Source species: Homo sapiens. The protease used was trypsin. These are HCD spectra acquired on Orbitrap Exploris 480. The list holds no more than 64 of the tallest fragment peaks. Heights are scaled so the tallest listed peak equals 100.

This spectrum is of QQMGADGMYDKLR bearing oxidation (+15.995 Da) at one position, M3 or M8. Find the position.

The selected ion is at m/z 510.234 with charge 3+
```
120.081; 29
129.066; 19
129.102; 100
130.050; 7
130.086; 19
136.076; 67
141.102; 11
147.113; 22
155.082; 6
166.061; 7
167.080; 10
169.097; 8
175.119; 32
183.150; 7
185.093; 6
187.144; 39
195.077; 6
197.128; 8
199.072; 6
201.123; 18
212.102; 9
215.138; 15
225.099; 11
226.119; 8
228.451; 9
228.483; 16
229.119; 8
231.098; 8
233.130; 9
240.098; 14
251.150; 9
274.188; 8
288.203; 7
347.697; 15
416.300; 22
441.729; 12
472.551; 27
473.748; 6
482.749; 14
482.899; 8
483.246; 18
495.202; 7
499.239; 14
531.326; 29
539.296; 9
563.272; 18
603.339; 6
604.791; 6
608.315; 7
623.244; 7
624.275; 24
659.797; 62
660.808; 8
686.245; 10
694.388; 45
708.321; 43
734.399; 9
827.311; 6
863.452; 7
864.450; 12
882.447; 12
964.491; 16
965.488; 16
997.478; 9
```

Agreement with y7^2 at 441.729, y8^2 at 499.239 and y10^2 at 563.272 is found for M3 but not for M8. The site is M3, that is, QQM(ox)GADGMYDKLR.

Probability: 99%
Annotated peaks:
* 136.076 = imm Y
* 175.119 = y1
* 240.098 = b2-17
* 288.203 = y2
* 347.697 = y5^2
* 416.300 = y3
* 441.729 = y7^2
* 499.239 = y8^2
* 531.326 = y4
* 563.272 = y10^2
* 694.388 = y5
* 882.447 = y7
* 997.478 = y8